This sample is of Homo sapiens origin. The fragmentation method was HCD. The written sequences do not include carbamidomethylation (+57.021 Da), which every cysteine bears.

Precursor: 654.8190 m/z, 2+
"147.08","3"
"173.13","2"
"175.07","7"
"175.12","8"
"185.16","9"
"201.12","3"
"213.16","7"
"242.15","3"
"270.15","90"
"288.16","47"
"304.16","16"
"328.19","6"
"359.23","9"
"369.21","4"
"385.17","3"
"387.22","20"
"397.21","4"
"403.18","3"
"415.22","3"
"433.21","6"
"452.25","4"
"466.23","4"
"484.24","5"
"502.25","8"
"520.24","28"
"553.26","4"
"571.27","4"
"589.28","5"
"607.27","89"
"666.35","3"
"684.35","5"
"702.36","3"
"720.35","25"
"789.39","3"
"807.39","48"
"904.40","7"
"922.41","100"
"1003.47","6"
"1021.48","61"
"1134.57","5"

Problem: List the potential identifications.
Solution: SSIVDSISSEER (0.99)

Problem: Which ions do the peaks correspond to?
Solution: 175.12 (y1); 304.16 (y2); 433.21 (y3); 520.24 (y4); 607.27 (y5); 720.35 (y6); 807.39 (y7); 922.41 (y8); 1021.48 (y9); 1134.57 (y10); 175.07 (b2); 288.16 (b3); 387.22 (b4); 502.25 (b5); 589.28 (b6); 702.36 (b7); 904.40 (y8-H2O); 1003.47 (y9-H2O); 270.15 (b3-H2O); 369.21 (b4-H2O); 484.24 (b5-H2O); 571.27 (b6-H2O); 684.35 (b7-H2O); 147.08 (a2); 359.23 (a4); 173.13 (internal SI-CO); 185.16 (internal IV-CO); 201.12 (internal SI); 213.16 (internal IV); 328.19 (internal IVD); 403.18 (internal DSIS); 415.22 (internal SIVD)

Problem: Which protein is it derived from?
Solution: Myogenic factor 6 (MYF6, P23409), residues 220 to 231.